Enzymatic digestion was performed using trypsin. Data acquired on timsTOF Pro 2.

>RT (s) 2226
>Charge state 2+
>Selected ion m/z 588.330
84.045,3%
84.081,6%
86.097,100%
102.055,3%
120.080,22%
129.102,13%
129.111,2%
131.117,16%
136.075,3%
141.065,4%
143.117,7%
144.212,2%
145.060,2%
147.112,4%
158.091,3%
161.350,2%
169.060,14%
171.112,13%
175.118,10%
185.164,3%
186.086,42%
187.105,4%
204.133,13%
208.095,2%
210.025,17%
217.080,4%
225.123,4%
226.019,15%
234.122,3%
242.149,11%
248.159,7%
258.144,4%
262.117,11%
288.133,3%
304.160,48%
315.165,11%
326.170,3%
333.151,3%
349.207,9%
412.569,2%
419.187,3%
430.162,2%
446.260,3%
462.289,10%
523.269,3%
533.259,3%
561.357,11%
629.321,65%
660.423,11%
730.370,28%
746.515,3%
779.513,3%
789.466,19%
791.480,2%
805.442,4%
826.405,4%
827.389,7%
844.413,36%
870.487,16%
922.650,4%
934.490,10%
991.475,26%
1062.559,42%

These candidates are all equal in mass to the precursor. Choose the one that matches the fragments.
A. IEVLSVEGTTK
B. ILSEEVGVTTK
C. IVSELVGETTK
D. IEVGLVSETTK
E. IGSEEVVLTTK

E
Matched b and y ions by option: 4 for A, 4 for B, 4 for C, 4 for D and 10 for E.

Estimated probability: 99%
Peaks accounted for: 84.045 is imm(E-H2O) | 84.081 is imm(K-NH3) | 86.097 is imm(L/I) | 102.055 is imm(E) | 129.102 is y1-H2O | 143.117 is a2 | 147.112 is y1 | 171.112 is b2 | 248.159 is y2 | 258.144 is b3 | 349.207 is y3 | 462.289 is y4 | 523.269 is y10-NH3²⁺ | 561.357 is y5 | 660.423 is y6 | 789.466 is y7 | 1062.559 is y10
Another precursor seems to contribute: ANFNTPLDER [z=2] - 175.118 is y1 | 186.086 is b2 | 304.160 is y2 | 333.151 is b3 | 419.187 is y3 | 629.321 is y5 | 730.370 is y6 | 844.413 is y7 | 991.475 is y8